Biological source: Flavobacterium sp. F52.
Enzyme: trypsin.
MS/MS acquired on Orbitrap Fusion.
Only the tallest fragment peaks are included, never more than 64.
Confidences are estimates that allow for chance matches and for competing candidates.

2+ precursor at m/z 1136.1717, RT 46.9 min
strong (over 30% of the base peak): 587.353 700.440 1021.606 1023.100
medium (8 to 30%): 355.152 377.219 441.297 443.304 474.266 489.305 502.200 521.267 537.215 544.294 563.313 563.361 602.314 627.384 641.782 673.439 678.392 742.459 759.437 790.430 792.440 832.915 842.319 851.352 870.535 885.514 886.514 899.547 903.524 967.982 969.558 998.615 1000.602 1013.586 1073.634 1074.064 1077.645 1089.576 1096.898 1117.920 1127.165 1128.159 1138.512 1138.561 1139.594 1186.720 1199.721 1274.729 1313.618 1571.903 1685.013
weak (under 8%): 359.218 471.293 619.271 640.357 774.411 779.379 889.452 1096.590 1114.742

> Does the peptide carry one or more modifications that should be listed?
No modifications to list.

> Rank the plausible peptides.
TKPFLLNALSLGIINLTSLSR
Match confidence: 99%
Next best: n/a

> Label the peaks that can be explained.
1021.606 y19++; 700.440 b6; 587.353 b5; 1073.634 y10; 903.524 y8; 790.430 y7; 1186.720 y11; 563.313 y5; 1127.165 parent-H2O++; 998.615 b9; 474.266 b4; 899.547 y17++; 1685.013 y16; 885.514 b8; 886.514 y8-NH3; 1571.903 y15; 471.293 int. PFLL

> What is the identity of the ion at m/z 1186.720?
The m/z 1186.720 peak is y11, meaning the last 11 residues (LGIINLTSLSR), charge 1+.

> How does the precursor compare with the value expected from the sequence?
Taking 1136.1754 as the calculated m/z, the error equals -3.2 ppm.

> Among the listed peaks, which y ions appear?
y5, y7, y8, y10, y11, y15, y16, y17 and y19.

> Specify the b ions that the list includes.
b4, b5, b6, b8 and b9.